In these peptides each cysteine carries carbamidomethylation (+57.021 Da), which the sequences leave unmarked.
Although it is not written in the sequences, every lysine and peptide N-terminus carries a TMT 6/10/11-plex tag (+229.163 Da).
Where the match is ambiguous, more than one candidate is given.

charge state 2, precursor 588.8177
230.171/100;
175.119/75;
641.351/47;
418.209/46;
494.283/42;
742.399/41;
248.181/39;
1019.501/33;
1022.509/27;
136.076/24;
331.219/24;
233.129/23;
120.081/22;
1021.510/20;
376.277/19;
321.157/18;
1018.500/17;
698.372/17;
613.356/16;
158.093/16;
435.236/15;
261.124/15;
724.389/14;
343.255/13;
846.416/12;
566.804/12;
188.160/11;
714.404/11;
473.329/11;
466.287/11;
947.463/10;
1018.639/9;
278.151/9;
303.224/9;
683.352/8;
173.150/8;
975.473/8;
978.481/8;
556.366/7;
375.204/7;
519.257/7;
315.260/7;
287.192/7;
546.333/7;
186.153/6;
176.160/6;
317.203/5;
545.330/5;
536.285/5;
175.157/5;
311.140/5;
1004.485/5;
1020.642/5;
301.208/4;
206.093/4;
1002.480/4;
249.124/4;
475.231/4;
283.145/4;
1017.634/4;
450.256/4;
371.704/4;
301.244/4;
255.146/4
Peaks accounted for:
120.081 imm(F)
136.076 imm(Y)
158.093 y1-NH3
175.119 y1
230.171 intact tag
233.129 internal PY-CO
249.124 internal FT
261.124 internal PY
283.145 internal YF-CO
303.224 a1
311.140 internal YF
321.157 y2-NH3
331.219 b1
418.209 y3-NH3
435.236 y3
466.287 a2
494.283 b2
519.257 y4-NH3
536.285 y4
613.356 a3
641.351 b3
683.352 y5
714.404 a4
724.389 b4-H2O
742.399 b4
846.416 y6
Call: TYFTPYR
Estimated probability: 98%
Alternatives: none close
Modifications: only the fixed ones; Chemical formula: C54[13C]4H82N11[15N]O14; Error: +2.6 ppm; Cleavages seen: 5 of 6; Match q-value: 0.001; Protein match: Ly-6/neurotoxin-like protein 1 (Lynx1, P0DP60); Protein positions: 51-57; Precursor neutral mass: 1175.621 Da; Residues whose order the peaks leave open: P5-Y6

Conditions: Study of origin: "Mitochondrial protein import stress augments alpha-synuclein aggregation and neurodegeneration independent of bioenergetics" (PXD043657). Source species: Mus musculus. The sample: material: spinal cord, Triton X-100 insoluble fraction; extract: 0.5% Triton X-100 insoluble fraction. Proteolytic enzyme: trypsin. Instrument of acquisition: Orbitrap Fusion Lumos.